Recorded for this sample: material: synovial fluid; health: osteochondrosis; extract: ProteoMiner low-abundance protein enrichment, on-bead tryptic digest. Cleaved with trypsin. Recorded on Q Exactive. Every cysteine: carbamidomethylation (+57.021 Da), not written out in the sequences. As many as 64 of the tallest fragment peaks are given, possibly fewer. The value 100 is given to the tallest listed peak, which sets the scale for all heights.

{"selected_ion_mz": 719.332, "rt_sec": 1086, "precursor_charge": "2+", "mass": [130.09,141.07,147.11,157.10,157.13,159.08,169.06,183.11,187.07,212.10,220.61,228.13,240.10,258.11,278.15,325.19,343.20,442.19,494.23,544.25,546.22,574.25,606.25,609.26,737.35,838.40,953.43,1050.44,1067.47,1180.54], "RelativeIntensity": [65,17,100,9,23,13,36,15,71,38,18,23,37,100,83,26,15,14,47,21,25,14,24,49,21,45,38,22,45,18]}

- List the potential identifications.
  EGALNDTKDSEMK - 0.99

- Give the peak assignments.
  y1 (147.11); y2 (278.15); y4 (494.23); y5 (609.26); y6 (737.35); y7 (838.40); y8 (953.43); y9 (1067.47); y10 (1180.54); b2 (187.07); b3 (258.11); y1-NH3 (130.09); y9-NH3 (1050.44); b2-H2O (169.06); b3-H2O (240.10); a2 (159.08); internal LN (228.13)

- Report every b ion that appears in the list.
  b2 and b3.

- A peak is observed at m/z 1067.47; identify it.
  At m/z 1067.47: y9, corresponding to the last 9 residues (NDTKDSEMK), charge 1+.

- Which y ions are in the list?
  y1, y2, y4, y5, y6, y7, y8, y9 and y10.

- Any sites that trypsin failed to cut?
  1 (after K8).